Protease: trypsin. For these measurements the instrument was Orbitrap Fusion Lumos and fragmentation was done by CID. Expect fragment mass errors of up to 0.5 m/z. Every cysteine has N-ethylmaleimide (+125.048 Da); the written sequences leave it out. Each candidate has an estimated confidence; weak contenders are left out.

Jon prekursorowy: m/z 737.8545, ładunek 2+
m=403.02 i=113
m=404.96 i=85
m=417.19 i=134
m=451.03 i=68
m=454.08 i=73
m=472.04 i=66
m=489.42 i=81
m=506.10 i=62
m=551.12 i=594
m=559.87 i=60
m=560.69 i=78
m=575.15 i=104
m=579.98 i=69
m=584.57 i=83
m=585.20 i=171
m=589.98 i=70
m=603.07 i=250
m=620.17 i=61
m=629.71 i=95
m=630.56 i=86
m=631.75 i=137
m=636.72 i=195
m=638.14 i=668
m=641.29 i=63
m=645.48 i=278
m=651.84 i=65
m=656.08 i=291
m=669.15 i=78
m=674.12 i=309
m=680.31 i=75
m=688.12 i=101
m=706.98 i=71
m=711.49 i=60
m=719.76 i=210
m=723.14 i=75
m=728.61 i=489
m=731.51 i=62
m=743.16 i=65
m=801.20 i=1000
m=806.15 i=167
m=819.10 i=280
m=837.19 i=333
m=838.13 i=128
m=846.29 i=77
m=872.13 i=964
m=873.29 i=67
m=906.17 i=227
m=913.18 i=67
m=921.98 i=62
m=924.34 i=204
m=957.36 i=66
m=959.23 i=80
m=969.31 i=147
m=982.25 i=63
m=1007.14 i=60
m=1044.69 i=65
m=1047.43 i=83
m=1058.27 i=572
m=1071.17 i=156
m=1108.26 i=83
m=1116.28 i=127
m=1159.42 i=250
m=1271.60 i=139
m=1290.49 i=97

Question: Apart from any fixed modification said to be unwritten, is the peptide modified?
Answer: No.

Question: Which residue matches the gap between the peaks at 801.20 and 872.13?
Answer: gap=70.93; residue=alanine (A); residue mass=71.04

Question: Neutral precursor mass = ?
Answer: (m/z − 1.00728) × 2 = 1473.694 Da.

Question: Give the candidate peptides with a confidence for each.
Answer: LAMTWAYSPSYGK - firm, 99%

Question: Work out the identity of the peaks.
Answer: 417.19 is b4 | 454.08 is y4 | 551.12 is y5 | 575.15 is a5 | 585.20 is b5-H2O | 603.07 is b5 | 620.17 is y6-H2O | 638.14 is y6 | 656.08 is b6-H2O | 674.12 is b6 | 728.61 is p-H2O(2+) | 801.20 is y7 | 819.10 is b7-H2O | 837.19 is b7 | 838.13 is b7 iso1 | 872.13 is y8 | 873.29 is y8 iso1 | 906.17 is b8-H2O | 924.34 is b8 | 1058.27 is y9 | 1108.26 is b10 | 1159.42 is y10 | 1271.60 is b11 | 1290.49 is y11